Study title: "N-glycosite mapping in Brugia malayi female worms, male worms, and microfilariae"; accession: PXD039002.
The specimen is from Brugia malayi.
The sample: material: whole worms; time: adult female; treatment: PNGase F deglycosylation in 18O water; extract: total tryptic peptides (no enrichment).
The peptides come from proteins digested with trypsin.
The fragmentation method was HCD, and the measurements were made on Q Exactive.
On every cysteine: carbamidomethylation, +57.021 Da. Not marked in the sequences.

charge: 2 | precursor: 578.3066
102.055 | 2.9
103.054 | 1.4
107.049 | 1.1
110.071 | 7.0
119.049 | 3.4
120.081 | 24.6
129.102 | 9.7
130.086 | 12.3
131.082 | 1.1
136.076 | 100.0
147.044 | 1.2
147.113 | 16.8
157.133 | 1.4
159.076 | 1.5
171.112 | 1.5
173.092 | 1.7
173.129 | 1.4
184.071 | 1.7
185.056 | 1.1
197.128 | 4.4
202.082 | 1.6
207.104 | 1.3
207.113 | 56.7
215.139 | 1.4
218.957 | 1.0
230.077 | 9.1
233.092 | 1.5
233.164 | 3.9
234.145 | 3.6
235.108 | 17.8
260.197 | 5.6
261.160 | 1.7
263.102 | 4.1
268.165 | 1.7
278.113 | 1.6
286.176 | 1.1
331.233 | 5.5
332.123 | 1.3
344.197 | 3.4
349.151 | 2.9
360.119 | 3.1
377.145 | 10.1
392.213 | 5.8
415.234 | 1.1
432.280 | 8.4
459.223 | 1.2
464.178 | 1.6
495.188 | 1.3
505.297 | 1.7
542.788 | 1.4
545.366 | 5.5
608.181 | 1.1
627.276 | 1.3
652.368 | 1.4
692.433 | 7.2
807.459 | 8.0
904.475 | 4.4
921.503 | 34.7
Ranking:
  AYNDFLTAIK - 99%
Molecular formula: C54H82N12O16 | Calculated monoisotopic mass: 1154.5972 Da | Mass error: +1.3 ppm | Explained intensity: 87% | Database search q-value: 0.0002 | From protein: guanylate kinase (Bma-guk-1, A0A7I4KJD2) | Location: 186-195 | Organism: Brugia malayi | Order taken from the database: none
Annotation:
102.055 | 2.9 none
103.054 | 1.4 none
107.049 | 1.1 none
110.071 | 7.0 none
119.049 | 3.4 none
120.081 | 24.6 immonium F
129.102 | 9.7 y1-H2O
130.086 | 12.3 y1-NH3
131.082 | 1.1 none
136.076 | 100.0 immonium Y
147.044 | 1.2 none
147.113 | 16.8 y1
157.133 | 1.4 none
159.076 | 1.5 none
171.112 | 1.5 none
173.092 | 1.7 internal-TA
173.129 | 1.4 none
184.071 | 1.7 none
185.056 | 1.1 none
197.128 | 4.4 internal-LT-H2O
202.082 | 1.6 internal-ND-CO
207.104 | 1.3 none
207.113 | 56.7 a2
215.139 | 1.4 internal-LT
218.957 | 1.0 none
230.077 | 9.1 internal-ND
233.092 | 1.5 none
233.164 | 3.9 internal-FL-CO
234.145 | 3.6 none
235.108 | 17.8 b2
260.197 | 5.6 y2
261.160 | 1.7 internal-FL
263.102 | 4.1 internal-DF
268.165 | 1.7 internal-LTA-H2O
278.113 | 1.6 internal-YN
286.176 | 1.1 internal-LTA
331.233 | 5.5 y3
332.123 | 1.3 b3-NH3
344.197 | 3.4 none
349.151 | 2.9 b3
360.119 | 3.1 none
377.145 | 10.1 internal-NDF
392.213 | 5.8 none
415.234 | 1.1 none
432.280 | 8.4 y4
459.223 | 1.2 none
464.178 | 1.6 b4
495.188 | 1.3 none
505.297 | 1.7 none
542.788 | 1.4 y9++
545.366 | 5.5 y5
608.181 | 1.1 none
627.276 | 1.3 none
652.368 | 1.4 none
692.433 | 7.2 y6
807.459 | 8.0 y7
904.475 | 4.4 y8-NH3
921.503 | 34.7 y8